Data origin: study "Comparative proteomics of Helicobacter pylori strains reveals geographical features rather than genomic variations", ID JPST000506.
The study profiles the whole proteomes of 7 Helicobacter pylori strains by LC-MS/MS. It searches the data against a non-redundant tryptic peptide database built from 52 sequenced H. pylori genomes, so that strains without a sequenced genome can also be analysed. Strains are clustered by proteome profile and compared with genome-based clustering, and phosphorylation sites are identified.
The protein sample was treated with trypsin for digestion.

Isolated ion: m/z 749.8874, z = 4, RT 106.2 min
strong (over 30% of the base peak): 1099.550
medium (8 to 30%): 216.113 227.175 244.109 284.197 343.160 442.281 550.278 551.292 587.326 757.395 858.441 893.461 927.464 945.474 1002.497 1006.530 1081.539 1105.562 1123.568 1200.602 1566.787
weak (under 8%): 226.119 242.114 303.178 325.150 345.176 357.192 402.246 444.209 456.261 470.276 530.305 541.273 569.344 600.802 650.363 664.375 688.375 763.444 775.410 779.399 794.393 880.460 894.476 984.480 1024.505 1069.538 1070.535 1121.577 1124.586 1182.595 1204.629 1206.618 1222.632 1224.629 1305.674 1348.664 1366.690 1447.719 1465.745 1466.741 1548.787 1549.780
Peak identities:
  303.18 y2 +QR
  402.25 y3 +V
  530.31 y4 +Q
  587.33 y5 +G
  688.38 y6 +T
  775.41 y7 +S
  227.18 b2 +LI
  284.20 b3 +G
  470.28 b4 +W
  569.34 b5 +V
  757.40 y7-H2O
  1348.66 y26-NH3++
  442.28 a4
  242.11 internal-PGS
  343.16 internal-TPGS
  345.18 internal-TGSV
  357.19 internal-IGW
  456.26 internal-IGWV
Proposed sequence: LIGWVGGVTH[Carbamidomethyl]VIDTGSVTPGSMSTGQVQR, 20%; alternatively LIGWVGGVTHVIDTGSVTPGSM[Carbamidomethyl]STGQVQR, 15%